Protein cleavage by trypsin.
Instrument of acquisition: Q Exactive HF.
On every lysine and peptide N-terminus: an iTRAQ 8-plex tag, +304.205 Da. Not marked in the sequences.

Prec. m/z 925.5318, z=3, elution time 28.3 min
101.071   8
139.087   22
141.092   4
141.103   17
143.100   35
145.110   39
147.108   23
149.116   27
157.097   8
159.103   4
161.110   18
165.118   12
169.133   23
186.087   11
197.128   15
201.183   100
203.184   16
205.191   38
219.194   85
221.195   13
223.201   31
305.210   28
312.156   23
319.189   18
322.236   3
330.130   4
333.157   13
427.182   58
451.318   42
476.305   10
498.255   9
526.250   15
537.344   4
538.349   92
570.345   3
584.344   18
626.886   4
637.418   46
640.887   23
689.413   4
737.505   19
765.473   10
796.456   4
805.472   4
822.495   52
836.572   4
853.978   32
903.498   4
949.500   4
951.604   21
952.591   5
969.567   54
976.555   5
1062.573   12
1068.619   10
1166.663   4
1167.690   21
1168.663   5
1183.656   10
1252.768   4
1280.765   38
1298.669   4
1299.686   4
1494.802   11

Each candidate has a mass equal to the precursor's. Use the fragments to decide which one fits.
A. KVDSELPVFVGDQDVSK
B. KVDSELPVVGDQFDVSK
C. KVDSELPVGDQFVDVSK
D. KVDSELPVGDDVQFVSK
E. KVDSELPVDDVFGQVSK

Answer: E, KVDSELPVDDVFGQVSK. The matched b and y ions number 14 for A, 14 for B, 14 for C, 14 for D and 22 for E.

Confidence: 99%
Fragment matches:
- Q immonium, 101.07
- internal PV-CO, 169.13
- internal GQ, 186.09
- internal PV, 197.13
- tag ion, 305.21
- internal PVD, 312.16
- internal VDD, 330.13
- internal FGQ, 333.16
- internal PVDD, 427.18
- y1, 451.32
- b3++, 476.31
- internal PVDDV, 526.25
- y2, 538.35
- b5++, 584.34
- y3, 637.42
- b6++, 640.89
- b7++, 689.41
- b1, 737.51
- y4, 765.47
- b9++, 796.46
- y5-NH3, 805.47
- y5, 822.50
- b2, 836.57
- b10++, 853.98
- b11++, 903.50
- b3, 951.60
- y6, 969.57
- y7, 1068.62
- b5, 1167.69
- y8, 1183.66
- a6, 1252.77
- b6, 1280.77
- y9, 1298.67
- y11, 1494.80